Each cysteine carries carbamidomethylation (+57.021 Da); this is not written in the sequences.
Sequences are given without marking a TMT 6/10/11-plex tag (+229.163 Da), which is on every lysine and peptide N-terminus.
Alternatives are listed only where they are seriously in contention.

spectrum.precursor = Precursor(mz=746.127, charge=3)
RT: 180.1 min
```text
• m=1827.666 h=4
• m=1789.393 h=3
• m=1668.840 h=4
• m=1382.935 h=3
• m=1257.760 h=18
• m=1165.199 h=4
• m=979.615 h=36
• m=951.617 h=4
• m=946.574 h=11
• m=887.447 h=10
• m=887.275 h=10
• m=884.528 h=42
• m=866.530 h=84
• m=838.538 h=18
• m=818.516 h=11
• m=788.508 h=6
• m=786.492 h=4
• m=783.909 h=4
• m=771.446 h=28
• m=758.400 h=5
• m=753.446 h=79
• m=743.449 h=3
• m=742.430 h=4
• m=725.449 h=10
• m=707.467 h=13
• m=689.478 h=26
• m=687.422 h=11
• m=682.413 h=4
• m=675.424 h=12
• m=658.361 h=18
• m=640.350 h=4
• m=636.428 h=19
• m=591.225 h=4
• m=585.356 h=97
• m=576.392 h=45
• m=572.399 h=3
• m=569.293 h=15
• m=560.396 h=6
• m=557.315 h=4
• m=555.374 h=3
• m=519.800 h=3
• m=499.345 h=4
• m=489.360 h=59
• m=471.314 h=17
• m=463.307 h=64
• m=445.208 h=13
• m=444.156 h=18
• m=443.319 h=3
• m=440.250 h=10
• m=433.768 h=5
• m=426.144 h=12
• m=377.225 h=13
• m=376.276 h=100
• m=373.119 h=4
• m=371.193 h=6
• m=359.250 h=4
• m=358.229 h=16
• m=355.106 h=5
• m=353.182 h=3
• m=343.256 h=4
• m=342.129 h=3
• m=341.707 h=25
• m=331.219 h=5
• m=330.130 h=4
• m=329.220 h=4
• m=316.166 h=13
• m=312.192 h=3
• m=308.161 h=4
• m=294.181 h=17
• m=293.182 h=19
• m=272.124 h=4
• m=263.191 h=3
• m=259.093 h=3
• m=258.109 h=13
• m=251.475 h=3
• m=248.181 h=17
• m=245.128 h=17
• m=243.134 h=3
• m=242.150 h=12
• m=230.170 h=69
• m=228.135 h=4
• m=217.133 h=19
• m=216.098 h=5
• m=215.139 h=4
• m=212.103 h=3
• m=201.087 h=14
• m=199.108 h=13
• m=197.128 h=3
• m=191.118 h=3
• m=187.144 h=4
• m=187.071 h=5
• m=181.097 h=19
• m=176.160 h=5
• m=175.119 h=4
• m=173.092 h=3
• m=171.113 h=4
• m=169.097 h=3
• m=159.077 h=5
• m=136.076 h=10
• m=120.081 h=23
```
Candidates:
* QLNPALIPTLQELLSK, 99%
Elemental formula: C97[13C]8H180N22[15N]2O28 | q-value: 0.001 | Measured neutral mass: 2235.359 Da | Order not shown by the fragments: P8-L10
Assignments: int. PA = 169.097; int. PT-CO = 171.113; int. PT-H2O = 181.097; int. TL-CO = 187.144; int. TL-H2O = 197.128; int. PT = 199.108; int. NP = 212.103; int. TL = 215.139; int. LN = 228.135; tag ion = 230.170; int. LQ = 242.150; int. EL = 243.134; int. QE = 258.109; int. IPT-H2O = 294.181; int. IPT = 312.192; int. LQE-H2O = 353.182; b1+ = 358.229; y1-NH3+ = 359.250; int. LQE = 371.193; y1+ = 376.276; int. PTLQ = 440.250; a2+ = 443.319; y2+ = 463.307; b2+ = 471.314; int. PTLQE = 569.293; y3+ = 576.392; b3+ = 585.356; b4+ = 682.413; y4+ = 689.478; a5+ = 725.449; b5+ = 753.446; y5+ = 818.516; a6+ = 838.538; b6+ = 866.530; y6+ = 946.574; a7+ = 951.617; b7+ = 979.615; y9+ = 1257.760
Likely co-fragmented peptide: TPETLLPFAEAEAFLK, 3+, precursor 745.76. Ions: y2+ = 489.360; b3+ = 557.315; y3+ = 636.428; b4+ = 658.361; y4+ = 707.467; b5+ = 771.446; b6+ = 884.528

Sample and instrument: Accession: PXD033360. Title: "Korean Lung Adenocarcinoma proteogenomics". Sample species: Homo sapiens. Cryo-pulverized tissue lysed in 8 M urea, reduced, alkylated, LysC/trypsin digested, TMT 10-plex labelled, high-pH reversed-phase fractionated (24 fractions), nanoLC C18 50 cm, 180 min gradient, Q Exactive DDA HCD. The sample: material: lung tissue; clinical group: never-smoker lung adenocarcinoma without EGFR or ALK alteration; extract: tryptic peptides, high-pH reversed-phase fraction, global proteome; fraction: 2. Digestion enzyme: trypsin. The instrument was Q Exactive, and the fragmentation method was HCD.